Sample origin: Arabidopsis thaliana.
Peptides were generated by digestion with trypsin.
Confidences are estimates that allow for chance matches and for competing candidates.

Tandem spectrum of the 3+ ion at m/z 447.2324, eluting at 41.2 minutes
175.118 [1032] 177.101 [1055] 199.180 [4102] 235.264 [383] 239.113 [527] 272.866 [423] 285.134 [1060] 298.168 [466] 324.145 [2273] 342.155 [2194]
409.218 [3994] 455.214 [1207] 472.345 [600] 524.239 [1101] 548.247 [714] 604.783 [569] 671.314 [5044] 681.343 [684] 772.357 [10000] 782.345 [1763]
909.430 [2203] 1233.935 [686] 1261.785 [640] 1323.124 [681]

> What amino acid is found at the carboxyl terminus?
Arginine [R].

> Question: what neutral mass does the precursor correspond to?
Neutral mass = 3 × (m/z − 1.00728) = 1338.675 Da.

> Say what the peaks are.
y6+ (772.357), y5+ (671.314), a2+ (199.180), y3+ (409.218), y7+ (909.430), internal-GFH (342.155), y7++ (455.214), y4+ (524.239), internal-FH (285.134), y1+ (175.118), y9-H2O++ (548.247), internal-HT (239.113)

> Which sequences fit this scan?
LIGFHTFDYAR
Confidence in the match: 0.99
Not ruled out: none in contention